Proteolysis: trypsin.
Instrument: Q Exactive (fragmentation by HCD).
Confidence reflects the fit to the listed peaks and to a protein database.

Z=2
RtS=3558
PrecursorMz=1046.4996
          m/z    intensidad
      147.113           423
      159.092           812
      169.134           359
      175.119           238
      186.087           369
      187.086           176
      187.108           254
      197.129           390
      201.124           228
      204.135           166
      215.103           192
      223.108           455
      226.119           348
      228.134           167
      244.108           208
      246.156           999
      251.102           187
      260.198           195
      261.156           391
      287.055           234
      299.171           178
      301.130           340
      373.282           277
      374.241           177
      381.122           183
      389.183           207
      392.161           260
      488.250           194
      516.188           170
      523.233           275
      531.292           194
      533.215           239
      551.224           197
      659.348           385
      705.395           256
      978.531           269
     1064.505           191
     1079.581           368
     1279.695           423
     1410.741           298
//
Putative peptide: SYGGWMMSLTSSVNSMLLK 99%
Molecular formula: C91H146N22O28S3; Monoisotopic mass: 2090.9839 Da; Precursor error: +0.4 ppm; Intensity explained: 44%; Bond coverage: 10 of 18; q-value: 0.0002; Measured neutral mass: 2090.985 Da
Peak labels: 147.113: y1 | 159.092: immonium W | 223.108: a2 | 251.102: b2 | 260.198: y2 | 301.130: int. GGW | 373.282: y3 | 523.233: a5 | 531.292: y10-H2O++ | 533.215: b5-H2O | 551.224: b5 | 705.395: y6 | 978.531: y9 | 1079.581: y10 | 1279.695: y12 | 1410.741: y13